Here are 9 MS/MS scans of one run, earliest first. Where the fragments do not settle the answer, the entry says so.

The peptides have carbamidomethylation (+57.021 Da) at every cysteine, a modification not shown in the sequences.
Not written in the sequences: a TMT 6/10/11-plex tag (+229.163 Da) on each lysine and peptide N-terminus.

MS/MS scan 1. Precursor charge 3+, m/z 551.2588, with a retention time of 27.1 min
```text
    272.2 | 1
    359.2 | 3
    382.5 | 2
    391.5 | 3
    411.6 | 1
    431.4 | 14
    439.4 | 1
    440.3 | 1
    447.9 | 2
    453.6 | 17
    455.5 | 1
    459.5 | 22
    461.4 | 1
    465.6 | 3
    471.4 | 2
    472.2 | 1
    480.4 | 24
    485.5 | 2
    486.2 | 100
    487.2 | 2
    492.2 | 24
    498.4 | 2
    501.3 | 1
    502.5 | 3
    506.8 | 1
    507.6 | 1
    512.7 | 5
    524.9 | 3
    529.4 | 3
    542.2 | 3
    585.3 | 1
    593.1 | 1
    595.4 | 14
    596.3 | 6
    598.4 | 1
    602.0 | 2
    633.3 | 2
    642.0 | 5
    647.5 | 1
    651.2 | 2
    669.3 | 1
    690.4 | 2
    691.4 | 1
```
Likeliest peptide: S[Phospho]RS[Phospho]RT[Phospho]PLLPR (prob. 0.95)
Explained intensity: 17%; Protein match: Serine/arginine repetitive matrix protein 2 (SRRM2, Q9UQ35); Organism: Homo sapiens
Peak assignments: {"480.4": "b5-H3PO4²⁺ or y4-H2O", "595.4": "y5", "596.3": "y5 M+1", "642.0": "b8-H3PO4²⁺"}

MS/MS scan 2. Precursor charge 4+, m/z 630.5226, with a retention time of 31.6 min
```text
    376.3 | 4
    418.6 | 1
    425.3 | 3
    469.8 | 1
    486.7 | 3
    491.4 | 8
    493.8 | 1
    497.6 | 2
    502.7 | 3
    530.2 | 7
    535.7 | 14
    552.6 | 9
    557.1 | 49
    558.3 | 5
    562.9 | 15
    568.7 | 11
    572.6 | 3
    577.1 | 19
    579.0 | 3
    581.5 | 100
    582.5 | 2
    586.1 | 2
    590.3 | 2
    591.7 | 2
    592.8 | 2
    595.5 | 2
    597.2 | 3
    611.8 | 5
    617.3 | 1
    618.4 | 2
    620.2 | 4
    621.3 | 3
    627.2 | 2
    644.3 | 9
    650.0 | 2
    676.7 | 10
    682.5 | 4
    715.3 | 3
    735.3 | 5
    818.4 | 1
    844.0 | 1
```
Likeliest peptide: KFDHES[Phospho]S[Phospho]PGT[Phospho]DEDK (prob. 0.98)
Explained intensity: 17%; Protein match: Peptidyl-prolyl cis-trans isomerase G (PPIG, Q13427); Organism: Homo sapiens
Peak assignments: {"535.7": "y7²⁺", "676.7": "b7-H3PO4²⁺", "491.4": "y2", "735.3": "y4", "558.3": "b5²⁺", "620.2": "y3", "376.3": "y1", "425.3": "b3²⁺", "592.8": "b6-H3PO4²⁺"}

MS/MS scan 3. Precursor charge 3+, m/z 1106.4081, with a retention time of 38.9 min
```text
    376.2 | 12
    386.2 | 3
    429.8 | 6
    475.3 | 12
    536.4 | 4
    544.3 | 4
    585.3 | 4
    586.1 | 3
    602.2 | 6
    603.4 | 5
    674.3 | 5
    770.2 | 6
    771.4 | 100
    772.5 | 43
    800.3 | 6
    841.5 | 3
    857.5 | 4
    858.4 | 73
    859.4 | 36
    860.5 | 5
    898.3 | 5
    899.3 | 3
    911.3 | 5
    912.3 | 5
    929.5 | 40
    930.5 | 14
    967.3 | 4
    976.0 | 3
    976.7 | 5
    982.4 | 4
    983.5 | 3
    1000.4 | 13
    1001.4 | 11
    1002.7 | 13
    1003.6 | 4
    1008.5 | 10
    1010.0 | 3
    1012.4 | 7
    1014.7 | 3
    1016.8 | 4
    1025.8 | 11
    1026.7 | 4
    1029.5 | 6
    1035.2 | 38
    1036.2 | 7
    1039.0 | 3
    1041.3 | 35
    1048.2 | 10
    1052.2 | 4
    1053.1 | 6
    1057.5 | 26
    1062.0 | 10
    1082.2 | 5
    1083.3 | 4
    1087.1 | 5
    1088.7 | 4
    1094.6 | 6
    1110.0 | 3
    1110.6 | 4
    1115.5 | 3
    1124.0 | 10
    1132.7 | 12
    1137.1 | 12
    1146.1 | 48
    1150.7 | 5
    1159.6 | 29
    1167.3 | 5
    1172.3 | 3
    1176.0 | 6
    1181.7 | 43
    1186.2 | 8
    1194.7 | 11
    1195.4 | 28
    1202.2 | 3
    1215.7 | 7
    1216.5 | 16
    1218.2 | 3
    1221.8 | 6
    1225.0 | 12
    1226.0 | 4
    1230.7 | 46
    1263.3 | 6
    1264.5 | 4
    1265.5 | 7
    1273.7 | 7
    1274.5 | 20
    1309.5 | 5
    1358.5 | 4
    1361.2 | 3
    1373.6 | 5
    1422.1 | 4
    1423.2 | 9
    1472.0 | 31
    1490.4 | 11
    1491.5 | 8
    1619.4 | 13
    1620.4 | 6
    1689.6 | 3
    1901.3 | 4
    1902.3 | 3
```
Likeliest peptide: QEDS[Phospho]ES[Phospho]S[Phospho]EEESDS[Phospho]EEAAASPAQVK (prob. 0.65); or QEDS[Phospho]ES[Phospho]S[Phospho]EEES[Phospho]DSEEAAASPAQVK (prob. 0.20); or QEDS[Phospho]ES[Phospho]SEEES[Phospho]DS[Phospho]EEAAASPAQVK (prob. 0.10); or QEDS[Phospho]ESS[Phospho]EEES[Phospho]DS[Phospho]EEAAASPAQVK (prob. 0.05)
Protein match: Treacle protein (TCOF1, Q13428); Organism: Homo sapiens
Peak assignments for the first candidate: {"771.4": "y5", "858.4": "y6", "1146.1": "b17-H3PO4²⁺", "1230.7": "b18²⁺", "1181.7": "b18-H3PO4²⁺", "772.5": "y5 M+1", "929.5": "y7", "859.4": "y6 M+1", "1159.6": "b16²⁺", "930.5": "y7 M+1", "1000.4": "y8", "1619.4": "b10", "1225.0": "b19-H3PO4²⁺", "475.3": "y2", "376.2": "y1", "1194.7": "b17²⁺", "1490.4": "b9", "1048.2": "b6-NH3", "1124.0": "b15²⁺", "1491.5": "b9 M+1", "1263.3": "b8-H3PO4", "602.2": "b3", "800.3": "b5-H3PO4", "1620.4": "b10 M+1", "674.3": "y4", "898.3": "b5", "1264.5": "b8-H3PO4 M+1", "967.3": "b6-H3PO4", "1361.2": "b8", "899.3": "b5 M+1"}

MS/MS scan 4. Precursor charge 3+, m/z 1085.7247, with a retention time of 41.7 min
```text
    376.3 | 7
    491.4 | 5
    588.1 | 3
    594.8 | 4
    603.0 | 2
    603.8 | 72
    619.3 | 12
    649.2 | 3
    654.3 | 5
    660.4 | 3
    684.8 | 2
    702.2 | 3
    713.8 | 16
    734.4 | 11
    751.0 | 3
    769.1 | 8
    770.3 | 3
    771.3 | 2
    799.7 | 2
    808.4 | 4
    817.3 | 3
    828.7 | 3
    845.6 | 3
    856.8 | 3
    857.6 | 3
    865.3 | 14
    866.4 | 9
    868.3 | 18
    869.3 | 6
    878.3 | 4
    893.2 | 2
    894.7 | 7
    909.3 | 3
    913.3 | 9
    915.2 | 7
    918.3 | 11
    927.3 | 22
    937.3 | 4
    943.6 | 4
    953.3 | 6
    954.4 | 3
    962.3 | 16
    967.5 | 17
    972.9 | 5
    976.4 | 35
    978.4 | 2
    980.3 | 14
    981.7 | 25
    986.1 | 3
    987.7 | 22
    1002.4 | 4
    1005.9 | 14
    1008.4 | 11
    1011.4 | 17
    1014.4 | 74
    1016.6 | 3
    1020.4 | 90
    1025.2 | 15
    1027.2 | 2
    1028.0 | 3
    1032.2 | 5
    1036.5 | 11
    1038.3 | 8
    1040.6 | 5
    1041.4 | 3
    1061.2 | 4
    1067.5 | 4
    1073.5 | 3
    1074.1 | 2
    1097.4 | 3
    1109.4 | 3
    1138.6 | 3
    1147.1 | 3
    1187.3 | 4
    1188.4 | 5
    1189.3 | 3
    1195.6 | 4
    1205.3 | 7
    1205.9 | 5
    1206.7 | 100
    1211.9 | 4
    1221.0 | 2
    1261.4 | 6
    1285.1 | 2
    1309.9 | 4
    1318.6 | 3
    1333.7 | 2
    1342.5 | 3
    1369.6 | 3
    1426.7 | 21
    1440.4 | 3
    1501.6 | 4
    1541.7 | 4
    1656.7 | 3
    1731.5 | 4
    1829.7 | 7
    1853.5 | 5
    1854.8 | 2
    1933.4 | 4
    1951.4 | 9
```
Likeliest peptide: GHDDDVS[Phospho]S[Phospho]TS[Phospho]EDDGYPEDMDQDK (prob. 0.75); or GHDDDVS[Phospho]ST[Phospho]S[Phospho]EDDGYPEDMDQDK (prob. 0.10); or GHDDDVSS[Phospho]T[Phospho]S[Phospho]EDDGYPEDMDQDK (prob. 0.05); or GHDDDVS[Phospho]S[Phospho]T[Phospho]SEDDGYPEDMDQDK (prob. 0.05)
Protein match: WW domain-binding protein 11 (WBP11, Q9Y2W2); Organism: Homo sapiens
Peak assignments for the first candidate: {"1206.7": "y8", "976.4": "b15-H3PO4²⁺", "1426.7": "y10", "868.3": "b6", "713.8": "y10²⁺", "962.3": "y6-H2O", "1025.2": "b15²⁺ or b16-H3PO4²⁺", "980.3": "y6", "865.3": "y5", "619.3": "y3", "734.4": "y4", "1951.4": "b15-H3PO4", "769.1": "b5", "894.7": "b14-H3PO4²⁺", "915.2": "b13²⁺", "376.3": "y1", "1205.3": "b9-H3PO4", "1261.4": "b19²⁺", "869.3": "b6 M+1", "491.4": "y2", "1188.4": "y8-H2O", "654.3": "b4", "937.3": "b7-H3PO4", "1731.5": "b13-H3PO4", "1541.7": "y11", "770.3": "b5 M+1", "1109.4": "y7", "1147.1": "b18-H3PO4²⁺", "1189.3": "y8-H2O M+1", "828.7": "y12²⁺", "1656.7": "y12", "1369.6": "y9", "1440.4": "b22²⁺", "893.2": "y13²⁺", "978.4": "y15-H3PO4²⁺", "1027.2": "y15²⁺"}

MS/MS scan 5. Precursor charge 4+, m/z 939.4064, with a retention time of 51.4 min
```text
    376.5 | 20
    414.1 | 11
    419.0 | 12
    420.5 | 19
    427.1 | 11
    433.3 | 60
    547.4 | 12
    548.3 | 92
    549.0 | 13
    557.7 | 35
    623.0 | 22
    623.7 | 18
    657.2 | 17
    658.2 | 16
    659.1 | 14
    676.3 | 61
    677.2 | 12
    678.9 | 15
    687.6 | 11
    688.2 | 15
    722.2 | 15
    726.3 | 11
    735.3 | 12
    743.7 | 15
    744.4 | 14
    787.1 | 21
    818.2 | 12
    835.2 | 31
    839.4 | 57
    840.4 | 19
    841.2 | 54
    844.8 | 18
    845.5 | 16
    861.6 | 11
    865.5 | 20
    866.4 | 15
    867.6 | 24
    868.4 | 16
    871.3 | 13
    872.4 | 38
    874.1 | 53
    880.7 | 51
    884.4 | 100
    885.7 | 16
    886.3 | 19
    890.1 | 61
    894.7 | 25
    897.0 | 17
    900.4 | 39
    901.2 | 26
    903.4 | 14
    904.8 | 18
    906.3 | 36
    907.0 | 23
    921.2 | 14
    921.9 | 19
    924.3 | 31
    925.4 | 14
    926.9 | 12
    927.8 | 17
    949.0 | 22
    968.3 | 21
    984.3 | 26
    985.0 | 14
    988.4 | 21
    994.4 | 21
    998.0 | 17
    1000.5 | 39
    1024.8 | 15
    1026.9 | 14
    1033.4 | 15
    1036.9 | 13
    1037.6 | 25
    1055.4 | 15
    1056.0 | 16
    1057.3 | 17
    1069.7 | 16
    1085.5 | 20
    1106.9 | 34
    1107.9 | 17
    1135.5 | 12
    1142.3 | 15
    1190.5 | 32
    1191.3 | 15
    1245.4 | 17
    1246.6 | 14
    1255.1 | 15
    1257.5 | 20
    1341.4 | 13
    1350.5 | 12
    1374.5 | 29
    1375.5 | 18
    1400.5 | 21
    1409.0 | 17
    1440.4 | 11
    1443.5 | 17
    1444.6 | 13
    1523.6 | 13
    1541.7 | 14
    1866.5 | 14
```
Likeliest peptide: LAQDSQQGGMES[Phospho]PQVEADSGDGDSSEYQDGK as its M+1 isotope (prob. 0.99)
Explained intensity: 43%; Protein match: DNA (cytosine-5)-methyltransferase 3B (DNMT3B, Q9UBC3); Organism: Homo sapiens
Peak assignments: {"884.4": "b15-H3PO4²⁺", "548.3": "y3", "676.3": "y4", "433.3": "y2", "839.4": "y5", "880.7": "y15²⁺", "1000.5": "b7", "872.4": "b6", "1106.9": "y19²⁺", "1190.5": "y20²⁺", "924.3": "b15-H2O²⁺", "1374.5": "b11", "949.0": "b16-H3PO4²⁺", "968.3": "y6", "994.4": "y17²⁺", "1257.5": "y9 or b23-H3PO4²⁺", "1085.5": "b19-H3PO4²⁺", "840.4": "y5 M+1", "1375.5": "b11 M+1", "844.8": "y14²⁺", "998.0": "b16²⁺", "1409.0": "b26-H3PO4²⁺", "1443.5": "b12-H3PO4", "1255.1": "y21²⁺", "1055.4": "y7", "1142.3": "y8", "743.7": "y12²⁺", "1033.4": "b17²⁺", "1541.7": "b12", "744.4": "b5", "1444.6": "b12-H3PO4 M+1", "677.2": "y4 M+1", "726.3": "b5-H2O"}

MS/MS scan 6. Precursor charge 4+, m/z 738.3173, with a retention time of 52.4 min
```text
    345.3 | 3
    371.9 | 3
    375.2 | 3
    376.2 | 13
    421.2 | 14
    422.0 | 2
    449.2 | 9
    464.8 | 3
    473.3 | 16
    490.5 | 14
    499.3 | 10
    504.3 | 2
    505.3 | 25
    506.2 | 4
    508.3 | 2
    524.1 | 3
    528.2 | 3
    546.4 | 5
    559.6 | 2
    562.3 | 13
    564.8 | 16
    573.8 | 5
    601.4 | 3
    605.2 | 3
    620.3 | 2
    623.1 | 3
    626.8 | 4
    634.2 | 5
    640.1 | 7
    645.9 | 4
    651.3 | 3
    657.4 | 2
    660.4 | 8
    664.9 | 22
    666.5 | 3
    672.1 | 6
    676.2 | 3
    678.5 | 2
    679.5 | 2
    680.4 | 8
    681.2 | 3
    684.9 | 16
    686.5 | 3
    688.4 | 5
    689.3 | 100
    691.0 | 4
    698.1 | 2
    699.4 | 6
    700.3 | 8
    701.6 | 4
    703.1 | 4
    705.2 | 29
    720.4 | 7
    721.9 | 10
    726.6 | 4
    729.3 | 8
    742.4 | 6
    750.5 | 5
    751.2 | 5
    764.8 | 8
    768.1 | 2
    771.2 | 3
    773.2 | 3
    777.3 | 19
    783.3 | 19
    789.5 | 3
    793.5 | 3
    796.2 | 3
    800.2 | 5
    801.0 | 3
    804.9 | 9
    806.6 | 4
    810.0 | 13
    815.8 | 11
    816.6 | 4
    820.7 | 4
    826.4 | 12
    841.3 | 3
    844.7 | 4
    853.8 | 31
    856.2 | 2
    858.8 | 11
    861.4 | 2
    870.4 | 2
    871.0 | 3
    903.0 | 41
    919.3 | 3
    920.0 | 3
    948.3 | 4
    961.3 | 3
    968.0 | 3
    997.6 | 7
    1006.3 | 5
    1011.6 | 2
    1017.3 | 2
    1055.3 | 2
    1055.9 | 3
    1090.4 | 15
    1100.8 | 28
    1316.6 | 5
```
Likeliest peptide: SAASPVVSSMPERASES[Phospho]S[Phospho]S[Phospho]EEK (prob. 0.35); or SAASPVVSSMPERAS[Phospho]ESS[Phospho]S[Phospho]EEK (prob. 0.30); or SAASPVVSSMPERAS[Phospho]ES[Phospho]SS[Phospho]EEK (prob. 0.20); or SAASPVVSSMPERAS[Phospho]ES[Phospho]S[Phospho]SEEK (prob. 0.10)
Protein match: Protein SON (SON, P18583); Organism: Homo sapiens
Peak assignments for the first candidate: {"903.0": "y12²⁺", "853.8": "y12-H3PO4²⁺ or y11²⁺", "505.3": "y2", "783.3": "y4-H2O", "376.2": "y1", "742.4": "b6", "546.4": "b4", "506.2": "y2 M+1", "870.4": "y5-H3PO4"}

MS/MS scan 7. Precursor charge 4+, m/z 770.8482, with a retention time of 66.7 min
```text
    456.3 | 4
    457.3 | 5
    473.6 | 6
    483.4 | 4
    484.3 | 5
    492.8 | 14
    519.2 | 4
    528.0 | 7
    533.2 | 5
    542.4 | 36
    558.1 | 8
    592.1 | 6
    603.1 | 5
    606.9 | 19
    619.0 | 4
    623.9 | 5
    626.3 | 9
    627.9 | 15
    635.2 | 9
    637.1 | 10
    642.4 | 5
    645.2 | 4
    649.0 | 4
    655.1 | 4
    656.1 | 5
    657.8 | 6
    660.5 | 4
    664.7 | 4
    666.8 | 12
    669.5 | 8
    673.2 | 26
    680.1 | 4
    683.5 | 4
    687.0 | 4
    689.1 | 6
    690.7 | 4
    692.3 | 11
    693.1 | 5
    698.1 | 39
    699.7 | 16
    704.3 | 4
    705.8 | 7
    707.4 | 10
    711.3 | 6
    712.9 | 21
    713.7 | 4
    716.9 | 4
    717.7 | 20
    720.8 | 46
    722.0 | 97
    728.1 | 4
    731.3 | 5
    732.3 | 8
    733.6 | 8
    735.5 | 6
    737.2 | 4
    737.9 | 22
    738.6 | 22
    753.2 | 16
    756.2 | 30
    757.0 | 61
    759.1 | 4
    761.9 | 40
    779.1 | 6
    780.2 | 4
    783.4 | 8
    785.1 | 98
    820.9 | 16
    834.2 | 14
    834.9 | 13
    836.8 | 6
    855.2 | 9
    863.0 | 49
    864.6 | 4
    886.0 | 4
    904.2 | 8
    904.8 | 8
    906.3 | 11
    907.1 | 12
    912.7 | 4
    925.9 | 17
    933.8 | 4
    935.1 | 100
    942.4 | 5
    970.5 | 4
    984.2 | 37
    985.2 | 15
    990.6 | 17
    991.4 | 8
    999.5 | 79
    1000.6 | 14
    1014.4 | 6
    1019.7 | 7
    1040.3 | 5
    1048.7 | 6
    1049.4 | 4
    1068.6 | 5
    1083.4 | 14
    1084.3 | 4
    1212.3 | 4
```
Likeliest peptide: S[Phospho]GGDGGDEVEGSGVGAGEGETVQHFPLAR (prob. 0.99)
Explained intensity: 41%; Protein match: Zinc finger and BTB domain-containing protein 10 (ZBTB10, Q96DT7); Organism: Homo sapiens
Peak assignments: {"935.1": "y19²⁺", "785.1": "y15²⁺", "999.5": "y20²⁺", "863.0": "y17²⁺", "720.8": "y13²⁺", "984.2": "b8", "542.4": "b9²⁺", "990.6": "y20-H2O²⁺", "820.9": "b16²⁺", "985.2": "b8 M+1", "627.9": "y11²⁺", "834.2": "y16²⁺", "1083.4": "b9", "666.8": "y20³⁺", "906.3": "y18²⁺", "855.2": "b7", "626.3": "b4", "1068.6": "y9", "1084.3": "b9 M+1", "1212.3": "b10", "456.3": "y4"}

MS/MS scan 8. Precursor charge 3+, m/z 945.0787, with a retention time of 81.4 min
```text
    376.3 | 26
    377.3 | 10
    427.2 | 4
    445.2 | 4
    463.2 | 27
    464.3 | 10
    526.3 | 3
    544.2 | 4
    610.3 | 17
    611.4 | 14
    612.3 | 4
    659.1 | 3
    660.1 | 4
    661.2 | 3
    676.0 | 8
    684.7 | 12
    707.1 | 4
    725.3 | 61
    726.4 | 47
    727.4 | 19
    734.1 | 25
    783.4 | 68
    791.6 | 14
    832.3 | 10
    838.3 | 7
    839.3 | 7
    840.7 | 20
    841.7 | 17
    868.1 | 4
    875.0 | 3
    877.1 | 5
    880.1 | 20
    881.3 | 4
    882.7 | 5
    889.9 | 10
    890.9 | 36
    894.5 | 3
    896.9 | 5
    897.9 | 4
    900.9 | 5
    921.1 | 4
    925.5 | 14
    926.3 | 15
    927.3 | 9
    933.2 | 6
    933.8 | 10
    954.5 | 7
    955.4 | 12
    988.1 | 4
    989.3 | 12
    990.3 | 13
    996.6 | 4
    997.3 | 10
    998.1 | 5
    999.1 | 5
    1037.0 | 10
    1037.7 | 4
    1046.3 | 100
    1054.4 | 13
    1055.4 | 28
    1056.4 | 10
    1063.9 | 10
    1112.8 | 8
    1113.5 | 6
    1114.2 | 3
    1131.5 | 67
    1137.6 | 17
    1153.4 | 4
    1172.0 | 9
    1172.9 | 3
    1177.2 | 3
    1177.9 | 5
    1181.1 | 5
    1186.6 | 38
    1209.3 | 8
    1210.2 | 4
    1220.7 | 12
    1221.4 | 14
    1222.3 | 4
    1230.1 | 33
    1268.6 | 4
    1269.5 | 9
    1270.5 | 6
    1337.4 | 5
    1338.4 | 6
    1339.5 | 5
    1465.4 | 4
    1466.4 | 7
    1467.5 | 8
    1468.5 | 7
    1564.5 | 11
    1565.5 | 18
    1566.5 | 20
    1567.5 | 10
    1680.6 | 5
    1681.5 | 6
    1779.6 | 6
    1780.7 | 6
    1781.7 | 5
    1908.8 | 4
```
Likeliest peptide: GQES[Phospho]SS[Phospho]DQ[Deamidated]EQVDVESIDFSK (prob. 0.45); or GQES[Phospho]SS[Phospho]DQEQ[Deamidated]VDVESIDFSK (prob. 0.15); or GQ[Deamidated]ES[Phospho]SS[Phospho]DQEQVDVESIDFSK (prob. 0.15); or GQES[Phospho]S[Phospho]SDQEQVDVESIDFSK as its M+1 isotope (prob. 0.05); or another sequence or form (prob. 0.20)
Peak assignments for the first candidate: {"1046.3": "b16-H2O²⁺", "783.4": "b11²⁺", "725.3": "y4", "1055.4": "b16²⁺", "463.2": "y2", "376.3": "y1", "734.1": "b10²⁺ or b11-H3PO4²⁺", "840.7": "b12²⁺", "1566.5": "b11 M+1", "1565.5": "b11", "610.3": "y3", "925.5": "y6", "791.6": "b12-H3PO4²⁺", "1054.4": "y7", "684.7": "b10-H3PO4²⁺ or y10²⁺", "989.3": "b15-H2O²⁺", "464.3": "y2 M+1", "1063.9": "b17-H3PO4²⁺", "1467.5": "b11-H3PO4", "1209.3": "b8", "1468.5": "b11-H3PO4 M+1", "1466.4": "b10", "838.3": "y5", "1681.5": "b13-H3PO4", "1338.4": "b9", "1779.6": "b13", "1780.7": "b13 M+1", "1339.5": "b9 M+1", "1680.6": "b12", "1268.6": "y9", "445.2": "y2-H2O", "544.2": "b3", "1210.2": "b8 M+1"}

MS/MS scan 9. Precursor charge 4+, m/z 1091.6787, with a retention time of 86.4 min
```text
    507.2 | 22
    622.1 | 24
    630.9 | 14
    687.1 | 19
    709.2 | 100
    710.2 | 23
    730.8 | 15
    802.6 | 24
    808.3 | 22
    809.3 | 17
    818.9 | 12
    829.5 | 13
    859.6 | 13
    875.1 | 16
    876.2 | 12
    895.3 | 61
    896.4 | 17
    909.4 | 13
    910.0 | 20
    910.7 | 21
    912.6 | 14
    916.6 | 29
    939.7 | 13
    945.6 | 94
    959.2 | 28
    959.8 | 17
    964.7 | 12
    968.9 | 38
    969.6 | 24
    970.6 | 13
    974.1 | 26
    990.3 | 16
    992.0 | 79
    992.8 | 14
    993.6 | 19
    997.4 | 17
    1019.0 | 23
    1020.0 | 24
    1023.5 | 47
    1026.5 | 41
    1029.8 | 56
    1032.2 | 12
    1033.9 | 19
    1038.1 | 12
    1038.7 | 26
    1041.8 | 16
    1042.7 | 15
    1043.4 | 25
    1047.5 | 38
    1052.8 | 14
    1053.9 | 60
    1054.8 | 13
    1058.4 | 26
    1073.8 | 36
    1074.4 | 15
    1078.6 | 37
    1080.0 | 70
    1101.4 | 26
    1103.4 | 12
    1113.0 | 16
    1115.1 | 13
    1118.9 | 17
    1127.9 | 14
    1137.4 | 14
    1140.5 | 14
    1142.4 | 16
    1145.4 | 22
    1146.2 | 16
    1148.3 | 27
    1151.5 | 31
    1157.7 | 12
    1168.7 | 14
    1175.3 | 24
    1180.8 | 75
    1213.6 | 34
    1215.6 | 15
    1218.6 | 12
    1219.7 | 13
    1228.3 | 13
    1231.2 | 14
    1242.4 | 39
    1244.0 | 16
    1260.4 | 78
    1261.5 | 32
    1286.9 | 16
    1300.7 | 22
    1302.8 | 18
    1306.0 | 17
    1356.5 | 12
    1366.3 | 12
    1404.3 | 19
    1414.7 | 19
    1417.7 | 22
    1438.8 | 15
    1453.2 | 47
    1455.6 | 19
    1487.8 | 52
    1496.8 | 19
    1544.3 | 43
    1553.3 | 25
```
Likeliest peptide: KRS[Phospho]S[Phospho]S[Phospho]EDDDLDVES[Phospho]DFDDASINSYSVSDGSTSR (prob. 0.55); or KRS[Phospho]S[Phospho]S[Phospho]EDDDLDVESDFDDAS[Phospho]INSYSVSDGSTSR (prob. 0.20); or KRS[Phospho]S[Phospho]S[Phospho]EDDDLDVESDFDDASINS[Phospho]YSVSDGSTSR (prob. 0.05); or another sequence or form (prob. 0.20)
Peak assignments for the first candidate: {"709.2": "y7", "945.6": "b18³⁺ or y18-H2O²⁺", "895.3": "y9", "1023.5": "b12²⁺", "1453.2": "b19²⁺", "1544.3": "b21-H2O²⁺", "1073.8": "b22³⁺", "916.6": "b10²⁺", "974.1": "b11²⁺", "1058.4": "y10", "1553.3": "b21²⁺", "622.1": "y6", "802.6": "b8²⁺", "710.2": "y7 M+1", "507.2": "y5", "1417.7": "b18²⁺", "808.3": "y8", "1145.4": "y11", "1404.3": "b19-H3PO4²⁺", "1302.8": "b16²⁺", "896.4": "y9 M+1", "1146.2": "y11 M+1", "1438.8": "y26²⁺"}

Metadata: The sample derives from Homo sapiens. Recorded for this sample: strain: HEK293T; material: cells; extract: phosphopeptide enrichment (Fe-NTA); fraction: 2. Digested with trypsin. Which instrument and fragmentation? Orbitrap Fusion Lumos and CID. Fragments were measured at unit resolution, so match them within 0.5 m/z.